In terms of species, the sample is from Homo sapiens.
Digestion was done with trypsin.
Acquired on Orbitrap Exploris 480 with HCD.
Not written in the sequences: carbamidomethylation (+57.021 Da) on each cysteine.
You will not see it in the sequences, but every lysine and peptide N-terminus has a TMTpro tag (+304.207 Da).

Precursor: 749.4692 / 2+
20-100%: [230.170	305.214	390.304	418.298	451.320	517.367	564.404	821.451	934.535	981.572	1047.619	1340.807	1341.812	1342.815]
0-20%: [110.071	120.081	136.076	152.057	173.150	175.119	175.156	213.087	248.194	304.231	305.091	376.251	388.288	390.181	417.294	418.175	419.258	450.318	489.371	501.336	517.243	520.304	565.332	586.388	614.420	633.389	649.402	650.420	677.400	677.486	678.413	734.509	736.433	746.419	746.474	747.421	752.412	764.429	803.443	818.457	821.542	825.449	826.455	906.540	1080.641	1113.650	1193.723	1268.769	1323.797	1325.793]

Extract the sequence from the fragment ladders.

A neutral mass of 1496.924 Da follows from the precursor at m/z 749.4692 with charge 2+.

Stepping through the y ions from the C-terminus, beginning from water plus a proton (19.018):
y1 451.320: +432.302 = K(+304.21)
y2 564.404: +113.084 = L/I
y3 677.486: +113.082 = L/I
y4 734.509: +57.023 = G
y5 821.542: +87.033 = S
y6 981.572: +160.030 = C(+57.02)
y7 1080.641: +99.069 = V
From the end of the y ladder to the whole peptide (MH+): 417.29 = L/I with the terminal +304.21

Here is the b series, read from the N-terminus and starting from a proton (1.007):
b1 418.298: +417.291 = L/I with the terminal +304.21
b2 517.367: +99.069 = V
b3 677.400: +160.033 = C(+57.02)
b4 764.429: +87.029 = S
b5 821.451: +57.022 = G
b6 934.535: +113.084 = L/I
b7 1047.619: +113.084 = L/I
Difference between MH+ less water and the last b ion: 432.30 = K(+304.21)

The peptide that matches is LVCSGLLK, with a calculated mass of 1496.925 Da. These steps cannot tell L from I.

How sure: near certain
Peak assignments: b1 at 418.298 | y1 at 451.320 | cleaved tag at 305.214 | b2 at 517.367 | a1 at 390.304 | b6 at 934.535 | b5 at 821.451 | y2 at 564.404 | y6 at 981.572 | b7 at 1047.619 | b3 at 677.400 | y7 at 1080.641 | y5 at 821.542 | y4 at 734.509 | a6 at 906.540 | b4 at 764.429 | y3 at 677.486 | a3 at 649.402 | a2 at 489.371 | internal CSG at 305.091 | internal CSGL at 418.175 | a4 at 736.433 | b4-H2O at 746.419 | b5-H2O at 803.443